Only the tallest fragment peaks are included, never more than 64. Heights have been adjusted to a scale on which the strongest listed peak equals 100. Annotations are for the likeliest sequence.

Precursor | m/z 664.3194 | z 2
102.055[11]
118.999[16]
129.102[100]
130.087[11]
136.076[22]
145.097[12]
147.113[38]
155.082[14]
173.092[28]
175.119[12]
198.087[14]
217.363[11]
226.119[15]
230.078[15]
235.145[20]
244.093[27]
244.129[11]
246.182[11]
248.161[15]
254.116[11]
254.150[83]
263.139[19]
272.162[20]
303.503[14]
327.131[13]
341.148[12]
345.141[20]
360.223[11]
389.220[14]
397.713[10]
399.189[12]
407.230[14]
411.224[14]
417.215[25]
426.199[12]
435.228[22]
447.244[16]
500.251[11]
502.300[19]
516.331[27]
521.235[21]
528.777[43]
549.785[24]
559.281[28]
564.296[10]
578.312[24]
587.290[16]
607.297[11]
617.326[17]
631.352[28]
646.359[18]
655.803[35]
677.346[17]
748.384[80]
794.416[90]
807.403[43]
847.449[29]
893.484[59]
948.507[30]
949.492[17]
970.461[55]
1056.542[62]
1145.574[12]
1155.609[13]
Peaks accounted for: 147.113 y1 | 246.182 y2 | 360.223 y3 | 502.300 y5 | 617.326 y6 | 807.403 y7 | 970.461 y8 | 549.785 y9^2+ | 607.297 y10^2+ | 230.078 b2 | 521.235 b4 | 129.102 y1-H2O | 130.087 y1-NH3 | 341.148 b3-NH3 | 655.803 parent-NH3^2+ | 136.076 imm(Y)
Rank 1: NDKYW[Trp->Kynurenin]DAANVK [90%]
PTMs: oxidation to kynurenine on W5; Molecular formula: C58H86N16O20; Monoisotopic mass: 1326.6204 Da; Error: +2.9 ppm; Protein match: Peptide ABC transporter substrate-binding protein (KB449_21935, A0ABT6TL90); Residues the ladder does not order: none

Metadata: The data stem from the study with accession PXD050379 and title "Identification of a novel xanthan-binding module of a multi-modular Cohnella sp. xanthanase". Organism: Cohnella sp. Sample conditions: strain: 56 VKM B-36720; genome: JAZDQE000000000; material: culture supernatant (secretome); extract: in-gel tryptic digest. Peptides were produced with trypsin as the protease. The instrument was Q Exactive HF, and the fragmentation method was HCD.